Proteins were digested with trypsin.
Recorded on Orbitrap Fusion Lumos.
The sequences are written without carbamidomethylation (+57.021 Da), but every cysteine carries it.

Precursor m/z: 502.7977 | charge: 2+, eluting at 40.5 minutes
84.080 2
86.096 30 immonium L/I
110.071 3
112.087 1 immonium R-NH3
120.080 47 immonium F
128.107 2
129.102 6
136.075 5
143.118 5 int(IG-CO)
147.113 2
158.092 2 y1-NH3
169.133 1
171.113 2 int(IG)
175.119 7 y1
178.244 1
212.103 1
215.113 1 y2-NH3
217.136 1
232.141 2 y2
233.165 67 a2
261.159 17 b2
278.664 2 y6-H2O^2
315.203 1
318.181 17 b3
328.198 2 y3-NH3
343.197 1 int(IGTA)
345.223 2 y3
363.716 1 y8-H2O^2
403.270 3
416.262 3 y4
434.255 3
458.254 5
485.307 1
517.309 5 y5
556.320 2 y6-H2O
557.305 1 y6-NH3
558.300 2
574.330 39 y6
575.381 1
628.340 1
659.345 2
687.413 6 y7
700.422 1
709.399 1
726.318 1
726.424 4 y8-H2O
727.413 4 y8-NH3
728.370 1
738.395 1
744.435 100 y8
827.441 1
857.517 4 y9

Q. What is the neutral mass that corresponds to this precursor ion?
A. Subtract 1.00728 from the m/z and multiply the result by 2: 1003.581 Da.

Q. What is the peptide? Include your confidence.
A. {"FIGIGTALGR": 0.99}